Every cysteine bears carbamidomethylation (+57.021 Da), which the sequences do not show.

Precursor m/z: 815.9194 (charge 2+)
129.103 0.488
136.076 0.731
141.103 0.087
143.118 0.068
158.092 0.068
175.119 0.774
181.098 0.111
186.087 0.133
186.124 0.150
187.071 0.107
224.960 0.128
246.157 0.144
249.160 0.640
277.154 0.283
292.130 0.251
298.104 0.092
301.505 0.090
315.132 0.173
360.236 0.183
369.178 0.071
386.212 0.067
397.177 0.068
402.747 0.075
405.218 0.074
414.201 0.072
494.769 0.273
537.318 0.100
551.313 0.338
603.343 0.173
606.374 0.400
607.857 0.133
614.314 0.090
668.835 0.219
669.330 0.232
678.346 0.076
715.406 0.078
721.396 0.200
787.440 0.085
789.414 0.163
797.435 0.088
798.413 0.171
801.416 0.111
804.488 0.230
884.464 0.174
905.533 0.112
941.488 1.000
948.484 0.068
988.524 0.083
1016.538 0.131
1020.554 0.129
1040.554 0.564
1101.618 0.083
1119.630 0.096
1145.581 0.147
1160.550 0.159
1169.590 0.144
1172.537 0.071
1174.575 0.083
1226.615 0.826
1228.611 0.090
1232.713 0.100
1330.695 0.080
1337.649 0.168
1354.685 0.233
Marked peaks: y1 = 175.119; y3 = 360.236; y5 = 606.374; y6 = 721.396; y7 = 884.464; y8 = 941.488; y9 = 1040.554; y10 = 1169.590; y11 = 1226.615; y12 = 1354.685; b2 = 277.154; b3 = 405.218; b10 = 1172.537; y1-NH3 = 158.092; y12-NH3 = 1337.649; y12-H2O^2+ = 668.835; y12-NH3^2+ = 669.330; a2 = 249.160; internal-QG = 186.087; internal-GK = 186.124; internal-GE = 187.071; internal-YQ = 292.130; internal-QGE = 315.132; internal-QGEV = 414.201; imm Y = 136.076
Peptide call: LYQGEVGYDFVGKR
Certainty: 99%
Mods: none
Elemental formula: C75H111N19O22
Calculated mass: 1629.8151 Da
Precursor mass error: +5.6 ppm
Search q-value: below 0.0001
From protein: Protein-export membrane protein SecF (secF, A0ABY6I2W2)
Protein positions: 11-24
Taxon: Streptomyces peucetius
Stretches of unproven order: L1-Y2, G12-K13

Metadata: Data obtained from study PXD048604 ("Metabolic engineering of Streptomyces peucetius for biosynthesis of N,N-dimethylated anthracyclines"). Sample organism: Streptomyces peucetius subsp. caesius. The digesting enzyme was trypsin. Acquisition: HCD on Q Exactive HF.